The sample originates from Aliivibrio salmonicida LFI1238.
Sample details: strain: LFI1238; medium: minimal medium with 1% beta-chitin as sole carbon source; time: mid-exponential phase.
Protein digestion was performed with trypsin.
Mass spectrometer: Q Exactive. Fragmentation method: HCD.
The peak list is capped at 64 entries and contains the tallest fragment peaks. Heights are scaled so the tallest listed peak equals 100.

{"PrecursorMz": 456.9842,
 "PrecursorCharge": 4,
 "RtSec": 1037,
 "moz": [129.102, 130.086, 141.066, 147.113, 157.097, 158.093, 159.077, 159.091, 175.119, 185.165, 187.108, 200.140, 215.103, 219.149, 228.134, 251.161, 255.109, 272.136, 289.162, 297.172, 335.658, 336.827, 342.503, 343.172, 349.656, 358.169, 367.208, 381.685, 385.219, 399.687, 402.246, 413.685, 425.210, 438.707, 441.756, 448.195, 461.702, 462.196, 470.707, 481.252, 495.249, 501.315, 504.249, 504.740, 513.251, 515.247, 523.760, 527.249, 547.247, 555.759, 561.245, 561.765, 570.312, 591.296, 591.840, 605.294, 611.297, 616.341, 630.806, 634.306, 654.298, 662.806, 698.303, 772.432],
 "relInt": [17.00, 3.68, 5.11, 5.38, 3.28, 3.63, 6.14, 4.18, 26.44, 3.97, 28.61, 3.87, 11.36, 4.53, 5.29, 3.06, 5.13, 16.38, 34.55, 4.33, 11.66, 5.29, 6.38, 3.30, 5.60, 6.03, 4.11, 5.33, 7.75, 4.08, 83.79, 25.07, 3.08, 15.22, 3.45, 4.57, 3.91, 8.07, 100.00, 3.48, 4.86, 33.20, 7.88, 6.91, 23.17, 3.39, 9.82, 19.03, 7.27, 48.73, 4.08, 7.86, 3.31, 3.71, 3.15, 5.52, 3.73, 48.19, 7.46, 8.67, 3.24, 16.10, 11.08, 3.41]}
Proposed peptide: GREM(ox)AHQNIGVDVLNR, probability 0.99
Mods: oxidation on M4
Elemental formula: C74H125N27O25S
Calculated monoisotopic mass: 1823.9061 Da
Precursor error: +0.9 ppm
Explained intensity: 75%
From protein: Translation initiation factor IF-3 (infC, B6EN33)
Protein positions: 136-151
Taxon: Aliivibrio salmonicida
Observed mass: 1823.908 Da
Order not fixed by the main ion series: G1-E3, M4-A5
Peak identities: 129.102 internal-GV-CO, 157.097 internal-GV, 158.093 y1-NH3, 175.119 y1, 187.108 internal-VD-CO, 200.140 internal-NI-CO, 215.103 internal-VD, 228.134 internal-NI, 251.161 y4(2+), 272.136 y2-NH3, 289.162 y2, 343.172 b3, 349.656 b6(2+), 385.219 y3-NH3, 402.246 y3, 413.685 b7(2+), 461.702 b8-H2O(2+), 462.196 b8-NH3(2+), 470.707 b8(2+), 501.315 y4, 527.249 b9(2+), 547.247 b10-NH3(2+), 555.759 b10(2+), 561.245 b5, 605.294 b11(2+), 616.341 y5, 634.306 b6-CH4SO, 654.298 b12-NH3(2+), 662.806 b12(2+), 698.303 b6, 772.432 y7